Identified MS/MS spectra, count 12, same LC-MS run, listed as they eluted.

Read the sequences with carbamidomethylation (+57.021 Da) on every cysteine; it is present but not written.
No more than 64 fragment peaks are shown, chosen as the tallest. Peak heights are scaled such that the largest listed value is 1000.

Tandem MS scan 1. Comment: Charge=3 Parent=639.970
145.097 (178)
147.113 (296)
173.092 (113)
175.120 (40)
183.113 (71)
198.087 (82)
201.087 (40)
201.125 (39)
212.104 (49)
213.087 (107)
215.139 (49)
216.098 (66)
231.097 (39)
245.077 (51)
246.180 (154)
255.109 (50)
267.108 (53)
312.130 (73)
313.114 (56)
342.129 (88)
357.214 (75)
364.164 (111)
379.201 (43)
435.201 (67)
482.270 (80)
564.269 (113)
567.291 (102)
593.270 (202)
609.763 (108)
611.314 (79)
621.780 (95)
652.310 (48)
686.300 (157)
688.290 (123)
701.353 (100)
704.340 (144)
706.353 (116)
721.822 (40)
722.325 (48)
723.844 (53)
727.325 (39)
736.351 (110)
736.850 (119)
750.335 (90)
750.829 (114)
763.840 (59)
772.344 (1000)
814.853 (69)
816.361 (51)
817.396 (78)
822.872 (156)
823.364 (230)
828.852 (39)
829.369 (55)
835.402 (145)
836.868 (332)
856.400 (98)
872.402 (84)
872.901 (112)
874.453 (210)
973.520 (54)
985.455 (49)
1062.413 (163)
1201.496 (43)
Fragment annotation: 147.113: y1 +K, 246.180: y2 +V, 173.092: b2 +TA, 688.290: b6, 1062.413: b10, 609.763: b11++ +R, 772.344: b14++ +LPD, 836.868: b15++ +E, 357.214: y3-H2O, 1201.496: b11-NH3, 145.097: a2, 342.129: int. PDE, 482.270: int. DRLP
What it could be:
  TAEDRDGAMDRLPDEVK (very high)
Modifications: none

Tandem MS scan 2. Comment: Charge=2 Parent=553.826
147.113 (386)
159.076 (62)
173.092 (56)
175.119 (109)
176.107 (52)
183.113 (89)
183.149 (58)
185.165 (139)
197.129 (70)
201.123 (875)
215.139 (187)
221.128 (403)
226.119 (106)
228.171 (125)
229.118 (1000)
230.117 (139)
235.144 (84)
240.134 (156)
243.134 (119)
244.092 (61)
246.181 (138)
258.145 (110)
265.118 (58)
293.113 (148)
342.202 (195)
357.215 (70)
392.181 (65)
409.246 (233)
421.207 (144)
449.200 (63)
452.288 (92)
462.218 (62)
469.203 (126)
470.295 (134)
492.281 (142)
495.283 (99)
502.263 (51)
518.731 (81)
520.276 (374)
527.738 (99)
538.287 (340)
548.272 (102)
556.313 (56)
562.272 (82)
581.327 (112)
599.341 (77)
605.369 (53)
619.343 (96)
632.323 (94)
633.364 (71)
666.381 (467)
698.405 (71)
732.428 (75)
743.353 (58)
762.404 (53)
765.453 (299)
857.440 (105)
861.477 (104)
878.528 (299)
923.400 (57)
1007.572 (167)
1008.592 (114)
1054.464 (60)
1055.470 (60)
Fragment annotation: 147.113: y1 +K, 246.181: y2 +V, 409.246: y3 +Y, 538.287: y4 +E, 666.381: y5 +K, 765.453: y6 +V, 878.528: y7 +L, 1007.572: y8 +E, 229.118: b2 +VE, 342.202: b3 +L, 698.405: b6 +VKE, 861.477: b7 +Y, 228.171: y2-H2O, 520.276: y4-H2O, 495.283: y8-H2O++, 201.123: a2, 215.139: int. EL-CO, 240.134: int. KE-H2O, 243.134: int. EL, 258.145: int. KE, 265.118: int. EY-CO, 293.113: int. EY, 357.215: int. VKE, 392.181: int. EYV, 421.207: int. KEY, 470.295: int. ELVK
What it could be:
  VELVKEYVK (very high)
Modifications: none

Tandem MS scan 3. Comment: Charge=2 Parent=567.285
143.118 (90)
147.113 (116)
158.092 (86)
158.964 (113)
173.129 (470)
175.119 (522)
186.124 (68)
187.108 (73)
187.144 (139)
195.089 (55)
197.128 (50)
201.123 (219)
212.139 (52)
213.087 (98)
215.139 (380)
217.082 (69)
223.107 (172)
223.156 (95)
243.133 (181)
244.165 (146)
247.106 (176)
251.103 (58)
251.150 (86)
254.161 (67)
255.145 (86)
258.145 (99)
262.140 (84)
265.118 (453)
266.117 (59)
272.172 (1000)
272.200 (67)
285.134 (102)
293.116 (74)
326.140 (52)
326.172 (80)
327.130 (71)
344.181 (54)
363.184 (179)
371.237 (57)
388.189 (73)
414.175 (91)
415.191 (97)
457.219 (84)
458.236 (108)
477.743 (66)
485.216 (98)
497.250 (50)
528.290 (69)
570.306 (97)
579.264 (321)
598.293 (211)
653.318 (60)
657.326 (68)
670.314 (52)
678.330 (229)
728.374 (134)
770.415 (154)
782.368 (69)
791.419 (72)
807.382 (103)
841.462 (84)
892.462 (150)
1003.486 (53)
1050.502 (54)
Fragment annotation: 147.113: y1 +K, 244.165: y2 +P, 528.290: y4 +FH, 657.326: y5 +E, 728.374: y6 +A, 841.462: y7 +L, 293.116: b2 +EY, 388.189: b3-H2O, 265.118: a2
What it could be:
  EYLAEFHPK (high)
Modifications: none

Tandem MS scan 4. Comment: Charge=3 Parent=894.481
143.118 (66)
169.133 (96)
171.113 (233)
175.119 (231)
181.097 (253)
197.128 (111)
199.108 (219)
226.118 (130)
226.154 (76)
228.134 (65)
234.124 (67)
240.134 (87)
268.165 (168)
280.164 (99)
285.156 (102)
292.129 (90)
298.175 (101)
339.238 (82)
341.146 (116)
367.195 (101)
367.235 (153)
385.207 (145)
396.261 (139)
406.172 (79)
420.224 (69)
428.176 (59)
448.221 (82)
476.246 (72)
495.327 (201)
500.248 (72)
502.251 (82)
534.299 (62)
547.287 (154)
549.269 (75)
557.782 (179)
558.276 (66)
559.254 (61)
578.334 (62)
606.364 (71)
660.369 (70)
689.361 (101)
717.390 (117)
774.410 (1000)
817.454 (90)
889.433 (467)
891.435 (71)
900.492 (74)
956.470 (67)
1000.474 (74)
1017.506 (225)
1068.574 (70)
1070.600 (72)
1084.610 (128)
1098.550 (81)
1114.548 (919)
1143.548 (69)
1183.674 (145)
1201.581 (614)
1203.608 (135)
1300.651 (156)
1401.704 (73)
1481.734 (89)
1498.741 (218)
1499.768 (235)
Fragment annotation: 175.119: y1 +R, 476.246: y4 +SVD, 547.287: y5 +A, 660.369: y6 +L, 717.390: y7 +G, 774.410: y8 +G, 889.433: y9 +D, 1017.506: y10 +Q, 1114.548: y11 +P, 557.782: y11++, 1201.581: y12 +S, 1300.651: y13 +V, 1401.704: y14 +T, 1498.741: y15 +P, 171.113: b2 +IG, 689.361: b6, 817.454: b7 +K, 1084.610: b10 +PVA, 1183.674: b11 +V, 1000.474: y10-NH3, 500.248: y10-H2O++, 549.269: y11-NH3++, 1481.734: y15-NH3, 534.299: b10-NH3++, 143.118: a2, 169.133: int. PV-CO, 181.097: int. PT-H2O, 197.128: int. PV, 199.108: int. PT, 226.118: int. PQ, 226.154: int. KP, 228.134: int. IN, 268.165: int. PVA, 280.164: int. VPT-H2O, 285.156: int. GIN, 292.129: int. YQ, 298.175: int. VPT, 341.146: int. PQD, 367.235: int. PVAV, 385.207: int. PTVS, 396.261: int. KPVA, 406.172: int. NYQ, 420.224: int. YQK, 428.176: int. SPQD, 448.221: int. GINY
What it could be:
  IGINYQKPVAVPTVSPQDGGLASVDR (very high)
Modifications: none

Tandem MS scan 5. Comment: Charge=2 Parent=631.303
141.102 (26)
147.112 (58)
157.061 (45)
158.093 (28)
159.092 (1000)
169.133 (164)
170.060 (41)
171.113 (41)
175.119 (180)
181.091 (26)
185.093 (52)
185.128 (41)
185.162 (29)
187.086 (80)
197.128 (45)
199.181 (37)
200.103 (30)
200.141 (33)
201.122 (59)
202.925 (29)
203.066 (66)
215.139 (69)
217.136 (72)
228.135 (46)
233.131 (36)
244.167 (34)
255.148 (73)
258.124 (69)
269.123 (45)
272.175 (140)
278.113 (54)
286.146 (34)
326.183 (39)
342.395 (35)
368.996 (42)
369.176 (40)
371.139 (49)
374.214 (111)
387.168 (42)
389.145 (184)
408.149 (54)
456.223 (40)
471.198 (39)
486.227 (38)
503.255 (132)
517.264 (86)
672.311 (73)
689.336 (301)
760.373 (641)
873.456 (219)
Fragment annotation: 175.119: y1 +R, 374.214: y3 +AQ, 503.255: y4 +E, 689.336: y5 +W, 760.373: y6 +A, 873.456: y7 +L, 203.066: b2 +SD, 389.145: b3 +W, 158.093: y1-NH3, 486.227: y4-NH3, 672.311: y5-NH3, 371.139: b3-H2O, 185.128: int. LA, 200.103: int. AQ, 258.124: int. AW, 387.168: int. AWE, 159.092: Imm-W
What it could be:
  SDWLAWEAQR (very high)
Modifications: none

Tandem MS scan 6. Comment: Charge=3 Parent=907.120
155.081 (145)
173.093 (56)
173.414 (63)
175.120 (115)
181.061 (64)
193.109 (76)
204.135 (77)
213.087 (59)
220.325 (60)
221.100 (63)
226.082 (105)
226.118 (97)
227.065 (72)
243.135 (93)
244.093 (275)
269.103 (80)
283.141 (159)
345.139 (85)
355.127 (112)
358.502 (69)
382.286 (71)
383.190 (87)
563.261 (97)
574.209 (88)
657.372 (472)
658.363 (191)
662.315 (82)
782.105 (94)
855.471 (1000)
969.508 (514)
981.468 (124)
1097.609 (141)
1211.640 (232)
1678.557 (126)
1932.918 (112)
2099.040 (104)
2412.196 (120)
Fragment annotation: 175.120: y1 +R, 657.372: y6, 855.471: y8 +PT, 969.508: y9 +N, 1097.609: y10 +K, 1211.640: y11 +N, 173.093: b2 +AT, 981.468: b17++, 155.081: b2-H2O, 283.141: b3-H2O, 243.135: int. LE, 244.093: int. QD, 345.139: int. TQD
What it could be:
  ATQDQLTTLEMEFNKNPTPTANVR (high)
Modifications: none

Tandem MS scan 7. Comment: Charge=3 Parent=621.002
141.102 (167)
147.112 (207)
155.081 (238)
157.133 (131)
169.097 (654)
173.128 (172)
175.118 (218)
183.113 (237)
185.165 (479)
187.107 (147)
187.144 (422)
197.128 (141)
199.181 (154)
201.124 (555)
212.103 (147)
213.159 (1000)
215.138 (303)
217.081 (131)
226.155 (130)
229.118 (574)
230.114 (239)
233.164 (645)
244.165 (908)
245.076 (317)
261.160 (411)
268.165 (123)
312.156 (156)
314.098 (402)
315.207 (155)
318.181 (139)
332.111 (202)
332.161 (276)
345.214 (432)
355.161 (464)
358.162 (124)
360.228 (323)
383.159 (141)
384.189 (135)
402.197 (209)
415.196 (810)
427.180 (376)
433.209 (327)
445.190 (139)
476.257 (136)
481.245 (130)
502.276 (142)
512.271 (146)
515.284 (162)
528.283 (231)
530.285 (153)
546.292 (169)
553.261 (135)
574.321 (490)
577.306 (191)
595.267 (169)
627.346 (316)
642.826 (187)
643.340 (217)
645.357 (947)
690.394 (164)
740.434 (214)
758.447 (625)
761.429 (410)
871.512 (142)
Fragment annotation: 147.112: y1 +K, 244.165: y2 +P, 345.214: y3 +T, 574.321: y5 +TQ, 645.357: y6 +A, 758.447: y7 +I, 871.512: y8 +L, 229.118: b2 +LD, 358.162: b3 +E, 445.190: b4 +S, 226.155: y2-H2O, 627.346: y6-H2O, 740.434: y7-H2O, 427.180: b4-H2O, 201.124: a2, 314.098: int. DES-H2O, 332.111: int. DES, 332.161: int. PAY, 402.197: int. ATQT, 433.209: int. PAYT, 546.292: int. PAYTL
What it could be:
  LDESIPAYTLIATQTPK (very high)
Modifications: none

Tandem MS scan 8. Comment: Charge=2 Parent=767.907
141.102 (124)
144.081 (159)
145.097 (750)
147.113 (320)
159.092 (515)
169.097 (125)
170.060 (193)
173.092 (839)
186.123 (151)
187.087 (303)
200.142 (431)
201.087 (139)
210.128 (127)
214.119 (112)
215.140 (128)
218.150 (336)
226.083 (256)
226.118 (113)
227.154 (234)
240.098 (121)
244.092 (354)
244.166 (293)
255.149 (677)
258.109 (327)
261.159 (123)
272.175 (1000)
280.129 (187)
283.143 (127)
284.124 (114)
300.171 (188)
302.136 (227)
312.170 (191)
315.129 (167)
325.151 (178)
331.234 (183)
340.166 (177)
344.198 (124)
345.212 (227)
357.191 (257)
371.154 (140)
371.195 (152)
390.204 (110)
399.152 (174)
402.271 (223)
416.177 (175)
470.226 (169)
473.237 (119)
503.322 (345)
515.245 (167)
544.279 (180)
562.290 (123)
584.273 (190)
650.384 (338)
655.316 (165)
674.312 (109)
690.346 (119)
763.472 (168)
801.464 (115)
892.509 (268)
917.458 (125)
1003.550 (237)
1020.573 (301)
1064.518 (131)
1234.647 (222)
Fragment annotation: 147.113: y1 +K, 218.150: y2 +A, 331.234: y3 +I, 402.271: y4 +A, 503.322: y5 +T, 650.384: y6 +F, 763.472: y7 +L, 892.509: y8 +E, 1020.573: y9 +Q, 173.092: b2 +TA, 302.136: b3 +E, 416.177: b4 +N, 515.245: b5 +V, 1003.550: y9-NH3, 284.124: b3-H2O, 399.152: b4-NH3, 145.097: a2, 315.129: int. AEN, 371.195: int. QEL, 390.204: int. ELF
What it could be:
  TAENVQELFTAIAK (very high)
Modifications: none

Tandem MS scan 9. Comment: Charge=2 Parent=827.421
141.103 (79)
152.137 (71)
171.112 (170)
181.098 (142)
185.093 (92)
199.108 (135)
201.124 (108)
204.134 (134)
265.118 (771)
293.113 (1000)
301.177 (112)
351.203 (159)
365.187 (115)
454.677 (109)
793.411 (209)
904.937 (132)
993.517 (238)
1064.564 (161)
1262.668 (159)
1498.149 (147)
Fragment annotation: 204.134: y2 +GK, 351.203: y3 +F, 793.411: y7, 993.517: y9 +SL, 1064.564: y10 +A, 1262.668: y12 +PT, 293.113: b2 +YE, 265.118: a2, 171.112: int. PT-CO, 181.098: int. PT-H2O, 199.108: int. PT, 201.124: int. SL
What it could be:
  YEVPTASLVDDLFGK (very high)
Modifications: none

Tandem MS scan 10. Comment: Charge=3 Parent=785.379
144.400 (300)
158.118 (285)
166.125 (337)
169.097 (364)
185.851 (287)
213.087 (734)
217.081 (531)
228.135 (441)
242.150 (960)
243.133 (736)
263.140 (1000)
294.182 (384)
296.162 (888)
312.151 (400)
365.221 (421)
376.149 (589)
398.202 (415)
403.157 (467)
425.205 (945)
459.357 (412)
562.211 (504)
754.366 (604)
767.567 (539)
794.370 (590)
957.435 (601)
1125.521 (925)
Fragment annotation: 294.182: y2 +FK, 365.221: y3 +A, 794.370: y7, 957.435: y8 +Y, 1125.521: y10 +PA, 296.162: b3 +(pyro)-QAL, 425.205: b4 +E, 754.366: b7 +SEL
What it could be:
  (pyro)-QALESELQIYAPAYDDAQAFK (high)
Modifications: cyclisation to pyroglutamate on the N-terminus

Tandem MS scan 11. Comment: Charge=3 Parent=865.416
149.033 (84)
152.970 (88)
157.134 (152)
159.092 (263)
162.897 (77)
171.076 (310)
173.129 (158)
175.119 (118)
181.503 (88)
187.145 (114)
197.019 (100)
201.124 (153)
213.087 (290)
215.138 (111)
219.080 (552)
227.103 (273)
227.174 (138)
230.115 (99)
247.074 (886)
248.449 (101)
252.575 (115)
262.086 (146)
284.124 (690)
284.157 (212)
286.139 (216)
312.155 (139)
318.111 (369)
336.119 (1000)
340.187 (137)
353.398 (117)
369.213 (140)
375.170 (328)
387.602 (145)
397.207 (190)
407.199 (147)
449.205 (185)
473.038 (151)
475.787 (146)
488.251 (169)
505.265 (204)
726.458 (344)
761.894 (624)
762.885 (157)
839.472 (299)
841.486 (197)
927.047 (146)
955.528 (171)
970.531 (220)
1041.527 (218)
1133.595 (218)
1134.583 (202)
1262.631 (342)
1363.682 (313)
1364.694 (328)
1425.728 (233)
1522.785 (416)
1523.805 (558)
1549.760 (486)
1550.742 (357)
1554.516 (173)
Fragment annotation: 726.458: y7, 841.486: y8 +D, 970.531: y9 +E, 1133.595: y10 +Y, 1262.631: y11 +E, 1363.682: y12 +T, 1549.760: y13 +W, 247.074: b2 +DM, 318.111: b3 +A, 201.124: y2-NH3, 219.080: a2, 286.139: int. VAD, 159.092: Imm-W, 1364.694: y12 isotope
What it could be:
  DMALDTVADIWTEYEDARPLAAK (high)
Modifications: none

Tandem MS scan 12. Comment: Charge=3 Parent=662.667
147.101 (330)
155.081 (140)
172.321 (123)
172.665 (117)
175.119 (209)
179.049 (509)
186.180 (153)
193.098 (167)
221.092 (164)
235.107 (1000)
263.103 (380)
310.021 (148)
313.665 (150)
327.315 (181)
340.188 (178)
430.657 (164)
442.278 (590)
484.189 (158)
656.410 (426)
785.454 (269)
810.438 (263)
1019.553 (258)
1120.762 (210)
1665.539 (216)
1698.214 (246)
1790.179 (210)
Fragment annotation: 175.119: y1 +R, 442.278: y4 +GPL, 656.410: y6 +TL, 785.454: y7 +E, 1019.553: y9 +YA, 263.103: b2 +DF, 235.107: a2, 155.081: int. GP, 193.098: int. GY-CO, 221.092: int. GY
What it could be:
  DFLGYEIEYAETLGPLR (high)
Modifications: none

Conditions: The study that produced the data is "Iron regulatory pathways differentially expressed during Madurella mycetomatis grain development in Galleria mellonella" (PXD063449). The origin of the sample is Madurella mycetomatis. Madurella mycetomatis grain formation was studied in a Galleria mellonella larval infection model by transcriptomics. Mycelia grown 7 days in iron-deplete medium, ground in liquid nitrogen, SDS lysis, FASP tryptic digest; 250 ng peptides on Dionex RSLCnano with Q Exactive, 2 h 13 min gradient, Top15 DDA; Proteome Discoverer search. Conditions of this sample: strain: MM55; material: mycelia; treatment: iron limitation; time: 7 days; medium: iron-deplete yeast nitrogen base with glucose and glutamine, pH 6.5; extract: SDS lysate, FASP tryptic digest. Digestion: trypsin. Mass spectrometer: Q Exactive. Fragmentation method: HCD.